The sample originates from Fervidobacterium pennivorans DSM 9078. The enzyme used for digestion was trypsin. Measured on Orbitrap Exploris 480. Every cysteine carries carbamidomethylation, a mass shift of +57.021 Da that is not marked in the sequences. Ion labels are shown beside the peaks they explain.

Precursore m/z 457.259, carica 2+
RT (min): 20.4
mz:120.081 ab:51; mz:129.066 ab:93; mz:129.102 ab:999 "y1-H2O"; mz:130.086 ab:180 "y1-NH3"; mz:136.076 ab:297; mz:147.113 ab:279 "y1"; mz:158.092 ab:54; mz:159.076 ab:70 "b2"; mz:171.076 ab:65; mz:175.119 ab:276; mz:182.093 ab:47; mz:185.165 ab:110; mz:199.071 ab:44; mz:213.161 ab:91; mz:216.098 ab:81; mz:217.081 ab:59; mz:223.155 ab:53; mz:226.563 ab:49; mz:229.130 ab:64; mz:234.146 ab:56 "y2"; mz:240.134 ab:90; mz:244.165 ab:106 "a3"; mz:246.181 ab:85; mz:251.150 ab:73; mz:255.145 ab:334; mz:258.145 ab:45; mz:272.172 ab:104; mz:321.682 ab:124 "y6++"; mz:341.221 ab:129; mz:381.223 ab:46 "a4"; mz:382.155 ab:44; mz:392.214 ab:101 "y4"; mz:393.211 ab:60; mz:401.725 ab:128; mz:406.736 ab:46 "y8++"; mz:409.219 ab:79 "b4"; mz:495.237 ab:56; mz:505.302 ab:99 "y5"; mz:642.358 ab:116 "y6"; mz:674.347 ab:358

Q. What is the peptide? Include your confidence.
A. TGLHIGTSK (0.99)

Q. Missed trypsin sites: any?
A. No missed sites.

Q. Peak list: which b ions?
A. b2 and b4.